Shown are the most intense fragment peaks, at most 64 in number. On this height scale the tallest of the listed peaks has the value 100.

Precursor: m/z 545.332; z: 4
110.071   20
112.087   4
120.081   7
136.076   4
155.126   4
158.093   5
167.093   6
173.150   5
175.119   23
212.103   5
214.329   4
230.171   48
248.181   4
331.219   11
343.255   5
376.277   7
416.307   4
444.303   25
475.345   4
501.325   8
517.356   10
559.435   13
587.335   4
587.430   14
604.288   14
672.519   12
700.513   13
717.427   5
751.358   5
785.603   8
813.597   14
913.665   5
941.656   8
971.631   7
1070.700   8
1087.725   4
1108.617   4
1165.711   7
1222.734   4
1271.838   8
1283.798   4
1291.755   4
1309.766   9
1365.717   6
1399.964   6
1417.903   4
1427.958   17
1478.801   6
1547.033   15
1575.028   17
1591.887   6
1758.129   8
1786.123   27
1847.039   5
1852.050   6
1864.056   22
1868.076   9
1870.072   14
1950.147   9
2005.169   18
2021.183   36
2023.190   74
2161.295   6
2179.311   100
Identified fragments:
- y1, 175.119
- y5, 604.288
- y6, 751.358
- y7, 1108.617
- y9, 1365.717
- y10, 1478.801
- y11, 1591.887
- b1, 587.430
- b2, 700.513
- b3, 813.597
- b4, 941.656
- b5, 1070.700
- b6, 1427.958
- b7, 1575.028
- b9, 1786.123
- y1-NH3, 158.093
- a1, 559.435
- a2, 672.519
- a3, 785.603
- a4, 913.665
- a6, 1399.964
- a7, 1547.033
- a9, 1758.129
- immonium R-NH3, 112.087
- immonium F, 120.081
- whole tag, 230.171
Call: [TMT6plex]-K[TMT6plex]LLQEK[TMT6plex]FPNMSR
Match confidence: 99%
Backbone bonds with an ion: 9 of 11
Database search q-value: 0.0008
Order not fixed by the main ion series: P8-N9, M10-S11

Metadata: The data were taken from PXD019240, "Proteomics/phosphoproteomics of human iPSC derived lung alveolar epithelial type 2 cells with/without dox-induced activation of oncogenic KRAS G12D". The sample was prepared from Homo sapiens. Digestion was done with trypsin. The mass spectrometer was Q Exactive HF-X. Note that fragments of known charge are reported as if singly charged.